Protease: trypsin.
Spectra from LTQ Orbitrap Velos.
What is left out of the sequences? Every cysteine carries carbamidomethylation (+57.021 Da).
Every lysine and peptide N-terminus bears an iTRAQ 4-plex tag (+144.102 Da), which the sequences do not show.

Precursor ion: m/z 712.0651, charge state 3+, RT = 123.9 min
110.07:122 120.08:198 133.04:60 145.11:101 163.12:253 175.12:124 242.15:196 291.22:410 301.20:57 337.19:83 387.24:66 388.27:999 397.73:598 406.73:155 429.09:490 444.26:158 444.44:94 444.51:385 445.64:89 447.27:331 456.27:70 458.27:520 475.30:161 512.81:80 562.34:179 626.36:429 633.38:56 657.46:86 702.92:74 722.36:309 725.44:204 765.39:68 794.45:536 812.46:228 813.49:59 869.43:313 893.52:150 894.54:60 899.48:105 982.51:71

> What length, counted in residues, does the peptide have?
17 residues in total.

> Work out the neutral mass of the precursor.
2133.173 Da, which is the difference m/z − 1.00728 multiplied by 3.

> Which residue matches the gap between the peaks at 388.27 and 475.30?
The residue matching the gap of 87.03 is serine (S), residue mass 87.03.

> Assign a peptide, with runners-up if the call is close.
ELAPAVSVLQLFCSSPK (very strong, 99%)

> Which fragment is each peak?
y1 at 291.22, y2 at 388.27, y3 at 475.30, y4 at 562.34, y5 at 722.36, y6 at 869.43, y7 at 982.51, b2 at 387.24, b3 at 458.27, b5 at 626.36, b6 at 725.44, b7 at 812.46, b7-H2O at 794.45, b8-H2O at 893.52, int(LQ) at 242.15, immonium F at 120.08, immonium C(cam) at 133.04

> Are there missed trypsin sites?
Zero.